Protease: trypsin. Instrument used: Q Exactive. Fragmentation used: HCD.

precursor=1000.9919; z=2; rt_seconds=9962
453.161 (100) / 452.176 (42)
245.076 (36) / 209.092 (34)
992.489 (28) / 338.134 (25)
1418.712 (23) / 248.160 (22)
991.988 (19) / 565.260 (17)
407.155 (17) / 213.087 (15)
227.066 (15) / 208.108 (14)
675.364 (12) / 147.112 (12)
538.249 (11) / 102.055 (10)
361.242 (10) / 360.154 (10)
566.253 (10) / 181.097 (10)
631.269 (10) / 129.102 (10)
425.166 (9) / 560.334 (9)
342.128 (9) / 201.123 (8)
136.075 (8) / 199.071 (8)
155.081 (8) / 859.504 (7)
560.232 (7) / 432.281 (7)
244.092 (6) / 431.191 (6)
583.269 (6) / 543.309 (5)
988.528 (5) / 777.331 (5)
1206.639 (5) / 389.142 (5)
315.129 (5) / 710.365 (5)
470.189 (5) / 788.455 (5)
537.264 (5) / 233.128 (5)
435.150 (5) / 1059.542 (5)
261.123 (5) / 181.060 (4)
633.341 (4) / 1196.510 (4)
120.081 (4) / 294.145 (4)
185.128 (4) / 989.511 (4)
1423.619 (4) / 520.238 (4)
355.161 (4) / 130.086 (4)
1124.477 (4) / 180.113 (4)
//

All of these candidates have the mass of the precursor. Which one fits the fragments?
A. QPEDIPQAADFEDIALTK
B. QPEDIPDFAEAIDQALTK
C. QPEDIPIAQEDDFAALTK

B

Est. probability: 99%
Assigned peaks: {"147.112": "y1 +K", "248.160": "y2 +T", "361.242": "y3 +L", "432.281": "y4 +A", "560.334": "y5 +Q", "675.364": "y6 +D", "788.455": "y7 +I", "988.528": "y9 +EA", "1206.639": "y11 +FA", "1418.712": "y13 +PD", "355.161": "b3 +QPE", "470.189": "b4 +D", "583.269": "b5 +I", "129.102": "y1-H2O", "130.086": "y1-NH3", "543.309": "y5-NH3", "208.108": "b2-H2O", "209.092": "b2-NH3", "338.134": "b3-NH3", "452.176": "b4-H2O", "453.161": "b4-NH3", "565.260": "b5-H2O", "566.253": "b5-NH3", "777.331": "b7-H2O", "1124.477": "b10-H2O", "1196.510": "b11-NH3", "1423.619": "b13-H2O", "991.988": "precursor-H2O++", "992.489": "precursor-NH3++", "185.128": "internal AI", "213.087": "internal PD", "227.066": "internal ED-H2O", "244.092": "internal DQ", "245.076": "internal ED", "315.129": "internal DQA", "342.128": "internal PED", "360.154": "internal PDF", "431.191": "internal PDFA", "560.232": "internal PDFAE", "631.269": "internal PDFAEA", "102.055": "imm E", "120.081": "imm F"}